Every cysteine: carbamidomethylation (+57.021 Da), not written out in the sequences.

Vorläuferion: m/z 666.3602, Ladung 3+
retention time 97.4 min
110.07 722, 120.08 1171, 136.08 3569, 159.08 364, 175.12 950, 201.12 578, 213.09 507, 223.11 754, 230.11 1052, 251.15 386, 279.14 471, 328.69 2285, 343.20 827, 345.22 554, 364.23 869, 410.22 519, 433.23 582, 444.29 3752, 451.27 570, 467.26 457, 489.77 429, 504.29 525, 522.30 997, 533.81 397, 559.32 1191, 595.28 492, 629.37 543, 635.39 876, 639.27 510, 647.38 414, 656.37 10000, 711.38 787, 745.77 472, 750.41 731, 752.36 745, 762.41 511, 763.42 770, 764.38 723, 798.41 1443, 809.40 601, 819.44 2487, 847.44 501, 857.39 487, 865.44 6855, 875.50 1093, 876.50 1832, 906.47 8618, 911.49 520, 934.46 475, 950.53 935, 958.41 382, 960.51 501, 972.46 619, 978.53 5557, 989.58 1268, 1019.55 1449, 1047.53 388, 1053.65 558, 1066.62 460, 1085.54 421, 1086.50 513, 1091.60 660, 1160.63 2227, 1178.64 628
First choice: ILHSALDDLLSYPDVGLR (confidence 0.99)
Modifications: none
Elemental formula: C90H145N23O28
Theoretical neutral mass: 1996.0629 Da
Share of listed intensity explained: 73%
Cleavages seen: 14 of 17
Protein match: Uncharacterized protein (TGME49_258970, S8F418)
Residues: 2789-2806
Protein's organism: Toxoplasma gondii
Peak labels:
110.07: H immonium
136.08: Y immonium
159.08: SA internal
175.12: y(1)
201.12: LS internal
213.09: PD internal
251.15: LH internal
328.69: y(6)(2+)
345.22: y(3)
364.23: b(3)
410.22: y(7)(2+)
433.23: b(8)(2+)
444.29: y(4)
451.27: b(4)
489.77: b(9)(2+)
504.29: b(5)-18
522.30: b(5)
559.32: y(5)
635.39: b(6)
656.37: y(6)
750.41: b(7)
819.44: y(7)
847.44: b(8)-18
865.44: b(8)
906.47: y(8)
950.53: a(9)
960.51: b(9)-18
978.53: b(9)
1019.55: y(9)
1091.60: b(10)
1160.63: b(11)-18
1178.64: b(11)

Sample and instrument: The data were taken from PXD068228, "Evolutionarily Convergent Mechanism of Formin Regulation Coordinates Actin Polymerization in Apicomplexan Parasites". organism=Toxoplasma gondii ME49. Conditions of this sample: strain: ME49; extract: in-gel tryptic digest. Peptides were produced with trypsin as the protease. The instrument used was Orbitrap Eclipse.